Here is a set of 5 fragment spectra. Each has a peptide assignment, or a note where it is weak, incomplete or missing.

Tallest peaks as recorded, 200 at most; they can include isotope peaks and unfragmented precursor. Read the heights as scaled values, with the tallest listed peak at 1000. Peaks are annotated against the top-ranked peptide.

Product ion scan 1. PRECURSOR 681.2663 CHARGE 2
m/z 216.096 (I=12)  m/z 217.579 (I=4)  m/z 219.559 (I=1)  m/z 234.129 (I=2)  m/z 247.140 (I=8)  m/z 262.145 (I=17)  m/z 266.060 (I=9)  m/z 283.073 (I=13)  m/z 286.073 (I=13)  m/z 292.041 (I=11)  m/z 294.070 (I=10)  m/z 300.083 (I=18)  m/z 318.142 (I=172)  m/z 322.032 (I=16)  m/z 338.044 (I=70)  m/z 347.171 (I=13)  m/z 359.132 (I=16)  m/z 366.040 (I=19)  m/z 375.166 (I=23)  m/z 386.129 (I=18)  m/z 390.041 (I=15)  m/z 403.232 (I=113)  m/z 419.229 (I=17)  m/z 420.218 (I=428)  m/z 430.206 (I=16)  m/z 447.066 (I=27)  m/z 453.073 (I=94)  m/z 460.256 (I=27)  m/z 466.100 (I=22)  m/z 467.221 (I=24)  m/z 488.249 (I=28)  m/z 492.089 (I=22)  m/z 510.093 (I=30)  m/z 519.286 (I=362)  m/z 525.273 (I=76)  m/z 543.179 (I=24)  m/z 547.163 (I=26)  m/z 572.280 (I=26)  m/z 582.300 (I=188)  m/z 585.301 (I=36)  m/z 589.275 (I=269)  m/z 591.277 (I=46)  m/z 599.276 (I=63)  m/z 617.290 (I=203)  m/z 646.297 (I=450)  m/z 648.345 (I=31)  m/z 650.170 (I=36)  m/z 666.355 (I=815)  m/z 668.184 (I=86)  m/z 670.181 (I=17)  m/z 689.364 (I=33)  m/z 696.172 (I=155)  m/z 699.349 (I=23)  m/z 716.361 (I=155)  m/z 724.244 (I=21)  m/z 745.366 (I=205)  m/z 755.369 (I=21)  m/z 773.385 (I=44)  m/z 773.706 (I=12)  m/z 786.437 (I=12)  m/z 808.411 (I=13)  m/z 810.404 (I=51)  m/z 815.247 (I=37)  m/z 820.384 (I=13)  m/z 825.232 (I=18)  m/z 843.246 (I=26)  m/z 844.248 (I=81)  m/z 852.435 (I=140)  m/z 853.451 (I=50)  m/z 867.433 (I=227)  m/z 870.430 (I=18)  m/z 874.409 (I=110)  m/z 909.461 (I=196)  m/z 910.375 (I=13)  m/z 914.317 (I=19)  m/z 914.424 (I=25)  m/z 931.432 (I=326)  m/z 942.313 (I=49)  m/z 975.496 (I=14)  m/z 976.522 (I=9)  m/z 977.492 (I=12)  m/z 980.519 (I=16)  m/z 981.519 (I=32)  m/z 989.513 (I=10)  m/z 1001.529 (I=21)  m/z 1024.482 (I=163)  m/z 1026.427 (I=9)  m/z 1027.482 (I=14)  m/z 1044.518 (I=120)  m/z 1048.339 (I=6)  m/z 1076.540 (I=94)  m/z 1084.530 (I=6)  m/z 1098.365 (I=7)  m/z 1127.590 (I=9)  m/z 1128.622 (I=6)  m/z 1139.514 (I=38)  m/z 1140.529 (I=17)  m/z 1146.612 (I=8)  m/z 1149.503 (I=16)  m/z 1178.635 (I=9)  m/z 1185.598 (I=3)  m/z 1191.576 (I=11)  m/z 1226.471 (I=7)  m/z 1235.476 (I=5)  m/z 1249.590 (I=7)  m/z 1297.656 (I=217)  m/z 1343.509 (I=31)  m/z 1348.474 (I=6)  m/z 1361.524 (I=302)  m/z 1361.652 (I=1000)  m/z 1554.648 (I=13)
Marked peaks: y4 at 420.218 | y5 +V at 519.286 | y6 +F at 666.355 | y7 +W at 852.435 | y8 +G at 909.461 | y9 +D at 1024.482 | y10 +D at 1139.514 | b2 +C(+119.00)D at 338.044 | b3 +D at 453.073 | b4 +G at 510.093 | b5 +W at 696.172 | b6 +F at 843.246 | b7 +V at 942.313 | y6-H2O at 648.345 | b4-H2O at 492.089 | b6-H2O at 825.232 | a6 at 815.247 | a7 at 914.317 | precursor at 1361.524 | internal-DGW at 359.132
Proposed peptide: C(+119.00)DDGWFVGTSR [highly likely, 90%]
Modified residues: cysteinylation on C1; Molecular formula: C56H80N16O20S2; Calculated mass: 1360.5176 Da; Measured neutral mass: 1360.518 Da

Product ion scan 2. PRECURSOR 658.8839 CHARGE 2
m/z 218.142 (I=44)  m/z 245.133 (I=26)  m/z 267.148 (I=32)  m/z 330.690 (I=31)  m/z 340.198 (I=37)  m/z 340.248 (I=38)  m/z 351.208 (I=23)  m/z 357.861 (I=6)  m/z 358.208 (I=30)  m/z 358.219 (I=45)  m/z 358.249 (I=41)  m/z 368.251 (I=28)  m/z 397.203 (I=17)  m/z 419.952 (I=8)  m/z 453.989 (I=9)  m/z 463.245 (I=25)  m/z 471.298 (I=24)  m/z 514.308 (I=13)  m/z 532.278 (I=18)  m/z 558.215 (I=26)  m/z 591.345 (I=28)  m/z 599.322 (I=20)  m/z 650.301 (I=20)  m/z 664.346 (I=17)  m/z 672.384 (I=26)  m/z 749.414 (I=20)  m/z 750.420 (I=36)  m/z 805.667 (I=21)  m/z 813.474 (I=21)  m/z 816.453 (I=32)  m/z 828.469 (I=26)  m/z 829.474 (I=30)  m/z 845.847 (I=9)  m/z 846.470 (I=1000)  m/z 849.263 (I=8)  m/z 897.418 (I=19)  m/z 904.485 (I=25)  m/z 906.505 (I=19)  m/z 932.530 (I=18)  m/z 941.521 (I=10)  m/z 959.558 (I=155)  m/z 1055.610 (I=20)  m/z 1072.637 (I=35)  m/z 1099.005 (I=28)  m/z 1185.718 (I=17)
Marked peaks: none
Proposed peptide: unidentified
Measured neutral mass: 1315.753 Da

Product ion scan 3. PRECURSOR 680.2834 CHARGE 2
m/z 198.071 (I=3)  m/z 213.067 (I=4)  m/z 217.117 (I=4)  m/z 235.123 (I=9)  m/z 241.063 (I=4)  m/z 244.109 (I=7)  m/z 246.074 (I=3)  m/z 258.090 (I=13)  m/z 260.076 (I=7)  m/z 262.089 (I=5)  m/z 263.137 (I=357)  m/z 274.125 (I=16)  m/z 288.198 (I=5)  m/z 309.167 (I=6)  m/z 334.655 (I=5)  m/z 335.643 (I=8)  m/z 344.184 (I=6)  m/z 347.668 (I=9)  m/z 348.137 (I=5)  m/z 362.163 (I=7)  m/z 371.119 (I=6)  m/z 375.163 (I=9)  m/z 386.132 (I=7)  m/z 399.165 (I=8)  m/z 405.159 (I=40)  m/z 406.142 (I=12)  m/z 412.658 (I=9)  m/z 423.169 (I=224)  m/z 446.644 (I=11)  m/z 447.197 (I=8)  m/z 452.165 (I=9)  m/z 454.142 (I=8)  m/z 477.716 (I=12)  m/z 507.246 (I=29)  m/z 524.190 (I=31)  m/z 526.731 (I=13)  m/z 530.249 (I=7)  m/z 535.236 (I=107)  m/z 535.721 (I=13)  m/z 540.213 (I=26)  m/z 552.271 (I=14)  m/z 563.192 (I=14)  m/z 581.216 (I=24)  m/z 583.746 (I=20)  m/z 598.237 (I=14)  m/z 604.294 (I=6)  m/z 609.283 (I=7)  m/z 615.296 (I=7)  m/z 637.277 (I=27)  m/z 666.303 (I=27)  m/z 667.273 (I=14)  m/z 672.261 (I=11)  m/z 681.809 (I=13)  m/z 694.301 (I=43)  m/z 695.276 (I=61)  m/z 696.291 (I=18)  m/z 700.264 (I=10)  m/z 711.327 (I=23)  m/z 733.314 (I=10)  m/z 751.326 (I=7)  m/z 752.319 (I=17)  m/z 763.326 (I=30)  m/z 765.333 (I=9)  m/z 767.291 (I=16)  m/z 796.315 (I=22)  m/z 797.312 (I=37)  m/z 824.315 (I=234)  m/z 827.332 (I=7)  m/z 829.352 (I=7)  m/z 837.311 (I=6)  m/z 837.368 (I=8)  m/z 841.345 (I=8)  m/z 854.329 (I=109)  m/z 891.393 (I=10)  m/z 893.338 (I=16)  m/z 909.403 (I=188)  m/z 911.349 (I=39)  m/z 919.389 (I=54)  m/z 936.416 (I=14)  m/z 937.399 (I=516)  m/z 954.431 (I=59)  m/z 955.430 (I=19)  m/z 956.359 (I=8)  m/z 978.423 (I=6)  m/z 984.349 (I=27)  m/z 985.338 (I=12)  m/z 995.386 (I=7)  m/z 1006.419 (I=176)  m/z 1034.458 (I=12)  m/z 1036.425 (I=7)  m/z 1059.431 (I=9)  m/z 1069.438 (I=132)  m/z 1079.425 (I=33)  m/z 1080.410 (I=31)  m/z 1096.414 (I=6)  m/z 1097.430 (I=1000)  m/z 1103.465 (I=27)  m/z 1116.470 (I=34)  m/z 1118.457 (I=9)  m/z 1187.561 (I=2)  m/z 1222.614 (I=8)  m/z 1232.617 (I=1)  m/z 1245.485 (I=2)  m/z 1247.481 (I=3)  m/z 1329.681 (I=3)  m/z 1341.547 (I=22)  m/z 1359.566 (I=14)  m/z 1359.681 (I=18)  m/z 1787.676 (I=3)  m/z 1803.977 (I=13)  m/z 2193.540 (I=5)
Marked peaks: y2 +PF at 263.137 | y3 +C(+57.02) at 423.169 | y8 at 1059.431 | y9 +G at 1116.470 | b2 +GW at 244.109 | b5 +GPH at 535.236 | b6 +C(+57.02) at 695.276 | b6^2 at 348.137 | b7 +E at 824.315 | b7^2 at 412.658 | b8 +I at 937.399 | b9 +C(+57.02) at 1097.430 | y3-H2O at 405.159 | b8-H2O at 919.389 | b9-H2O at 1079.425 | b9-H2O^2 at 540.213 | a5 at 507.246 | a6 at 667.273 | a7 at 796.315 | a8 at 909.403 | a9 at 1069.438 | precursor at 1359.566 | internal-C(+57.02)P at 258.090 | internal-PHC(+57.02)E at 524.190 | internal-C(+57.02)EIC(+57.02) at 563.192 | internal-PHC(+57.02)EI at 637.277 | internal-PHC(+57.02)EIC(+57.02) at 797.312
Proposed peptide: GWGPHC(+57.02)EIC(+57.02)PF [almost certain, 99%]
Modified residues: carbamidomethylation on C6 and carbamidomethylation on C9; Molecular formula: C61H82N16O16S2; Calculated mass: 1358.5536 Da; Measured neutral mass: 1358.552 Da; Specificity: one end was not made by the enzyme

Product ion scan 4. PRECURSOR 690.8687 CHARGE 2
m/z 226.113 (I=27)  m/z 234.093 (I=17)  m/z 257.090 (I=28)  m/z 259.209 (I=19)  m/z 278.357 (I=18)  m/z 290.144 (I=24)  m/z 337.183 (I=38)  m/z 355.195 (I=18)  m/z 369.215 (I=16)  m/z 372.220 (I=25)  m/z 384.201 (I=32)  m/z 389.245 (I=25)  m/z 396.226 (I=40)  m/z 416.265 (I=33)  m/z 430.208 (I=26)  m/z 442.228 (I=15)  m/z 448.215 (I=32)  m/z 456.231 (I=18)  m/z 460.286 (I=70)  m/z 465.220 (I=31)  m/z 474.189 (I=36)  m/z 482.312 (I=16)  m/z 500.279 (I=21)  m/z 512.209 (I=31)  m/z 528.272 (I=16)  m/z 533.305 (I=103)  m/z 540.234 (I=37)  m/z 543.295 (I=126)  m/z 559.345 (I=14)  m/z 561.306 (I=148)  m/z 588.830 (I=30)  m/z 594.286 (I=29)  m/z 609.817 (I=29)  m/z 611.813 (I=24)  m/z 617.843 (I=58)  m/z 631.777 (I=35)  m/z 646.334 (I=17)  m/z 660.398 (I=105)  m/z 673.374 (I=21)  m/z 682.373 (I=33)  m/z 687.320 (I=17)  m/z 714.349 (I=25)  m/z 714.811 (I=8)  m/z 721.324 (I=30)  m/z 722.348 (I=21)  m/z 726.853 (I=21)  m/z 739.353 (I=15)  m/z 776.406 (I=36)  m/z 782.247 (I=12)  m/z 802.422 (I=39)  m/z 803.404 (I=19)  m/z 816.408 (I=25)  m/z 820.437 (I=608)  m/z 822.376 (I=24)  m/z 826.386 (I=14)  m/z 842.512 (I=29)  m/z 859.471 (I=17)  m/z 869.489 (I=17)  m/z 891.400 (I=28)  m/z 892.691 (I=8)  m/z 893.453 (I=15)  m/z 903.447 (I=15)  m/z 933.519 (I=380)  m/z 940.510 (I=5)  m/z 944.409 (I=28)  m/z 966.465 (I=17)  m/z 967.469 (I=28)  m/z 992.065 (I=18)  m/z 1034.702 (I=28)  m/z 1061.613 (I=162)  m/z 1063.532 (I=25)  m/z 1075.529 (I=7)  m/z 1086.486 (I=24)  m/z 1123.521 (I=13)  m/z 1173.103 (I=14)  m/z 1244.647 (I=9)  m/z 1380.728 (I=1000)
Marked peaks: y3 +TLR at 389.245 | y4 +A at 460.286 | y5 +V at 559.345 | y6 +T at 660.398 | y7 +C(+57.02) at 820.437 | y8 +L at 933.519 | y9 +K at 1061.613 | y10^2 +D at 588.830 | b4 at 448.215 | b5 +L at 561.306 | b6 +C(+57.02) at 721.324 | b7 +T at 822.376 | y3-NH3 at 372.220 | y7-H2O at 802.422 | y7-NH3 at 803.404 | b4-H2O at 430.208 | b5-H2O at 543.295 | b8-H2O at 903.447 | b10-H2O at 1075.529 | a5 at 533.305 | precursor at 1380.728
Proposed peptide: FGDKLC(+57.02)TVATLR [almost certain, 99%]
Modified residues: carbamidomethylation on C6; Molecular formula: C60H101N17O18S; Calculated mass: 1379.7231 Da; Measured neutral mass: 1379.723 Da; Specificity: one end was not made by the enzyme

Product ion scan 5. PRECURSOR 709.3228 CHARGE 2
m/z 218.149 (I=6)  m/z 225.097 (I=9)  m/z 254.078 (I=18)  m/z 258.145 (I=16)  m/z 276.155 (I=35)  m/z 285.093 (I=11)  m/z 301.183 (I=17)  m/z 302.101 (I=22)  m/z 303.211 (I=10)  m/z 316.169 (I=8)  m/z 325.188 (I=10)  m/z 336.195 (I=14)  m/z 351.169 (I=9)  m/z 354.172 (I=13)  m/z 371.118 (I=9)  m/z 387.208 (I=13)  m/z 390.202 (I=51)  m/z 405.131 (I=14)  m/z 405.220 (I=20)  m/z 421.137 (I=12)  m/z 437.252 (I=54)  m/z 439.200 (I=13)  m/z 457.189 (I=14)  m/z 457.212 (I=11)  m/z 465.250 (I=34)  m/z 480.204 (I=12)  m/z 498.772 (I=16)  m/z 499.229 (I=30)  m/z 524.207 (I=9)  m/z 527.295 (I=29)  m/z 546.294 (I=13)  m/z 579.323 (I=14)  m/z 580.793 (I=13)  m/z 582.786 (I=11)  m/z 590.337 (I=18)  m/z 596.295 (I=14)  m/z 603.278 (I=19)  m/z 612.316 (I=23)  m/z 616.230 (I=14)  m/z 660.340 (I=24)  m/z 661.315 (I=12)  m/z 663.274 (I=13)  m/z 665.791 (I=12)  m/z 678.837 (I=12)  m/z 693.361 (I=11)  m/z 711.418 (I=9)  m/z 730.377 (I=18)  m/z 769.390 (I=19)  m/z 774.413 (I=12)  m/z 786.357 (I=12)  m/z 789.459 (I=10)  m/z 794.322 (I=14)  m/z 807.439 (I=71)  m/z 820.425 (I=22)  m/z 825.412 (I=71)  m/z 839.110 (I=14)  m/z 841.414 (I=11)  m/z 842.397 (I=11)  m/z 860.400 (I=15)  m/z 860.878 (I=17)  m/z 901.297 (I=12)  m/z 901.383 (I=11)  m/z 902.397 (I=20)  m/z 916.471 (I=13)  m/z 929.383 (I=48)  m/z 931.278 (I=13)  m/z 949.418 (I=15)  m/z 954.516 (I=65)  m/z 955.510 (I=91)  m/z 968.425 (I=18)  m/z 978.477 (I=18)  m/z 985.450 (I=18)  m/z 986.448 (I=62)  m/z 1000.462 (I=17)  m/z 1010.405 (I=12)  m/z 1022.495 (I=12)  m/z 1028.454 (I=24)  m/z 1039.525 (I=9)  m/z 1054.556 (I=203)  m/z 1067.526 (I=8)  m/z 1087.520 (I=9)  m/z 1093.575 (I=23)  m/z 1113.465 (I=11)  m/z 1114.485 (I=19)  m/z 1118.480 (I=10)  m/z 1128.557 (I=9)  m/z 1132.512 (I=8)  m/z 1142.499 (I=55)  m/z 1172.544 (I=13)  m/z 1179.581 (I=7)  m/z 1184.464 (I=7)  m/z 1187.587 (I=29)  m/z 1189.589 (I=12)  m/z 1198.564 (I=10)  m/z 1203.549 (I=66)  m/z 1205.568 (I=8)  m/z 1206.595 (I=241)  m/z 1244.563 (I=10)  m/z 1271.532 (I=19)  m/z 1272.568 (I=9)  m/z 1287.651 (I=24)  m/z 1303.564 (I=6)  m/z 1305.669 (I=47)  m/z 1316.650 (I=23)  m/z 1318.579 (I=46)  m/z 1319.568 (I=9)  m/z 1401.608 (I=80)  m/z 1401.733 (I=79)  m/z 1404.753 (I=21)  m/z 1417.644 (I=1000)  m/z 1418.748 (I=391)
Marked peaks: none
Proposed peptide: not identified
Measured neutral mass: 1416.631 Da

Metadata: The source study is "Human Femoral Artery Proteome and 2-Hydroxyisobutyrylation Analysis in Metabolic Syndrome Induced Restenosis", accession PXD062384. This one is from Homo sapiens. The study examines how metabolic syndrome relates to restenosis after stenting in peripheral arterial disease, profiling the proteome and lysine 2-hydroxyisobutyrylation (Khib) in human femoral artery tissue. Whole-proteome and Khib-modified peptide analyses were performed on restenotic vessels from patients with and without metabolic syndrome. Protein digestion was performed with trypsin. Measurements were performed with timsTOF Pro as the instrument. Multiply charged fragments may be listed at their singly charged m/z, since the data were charge-deconvoluted.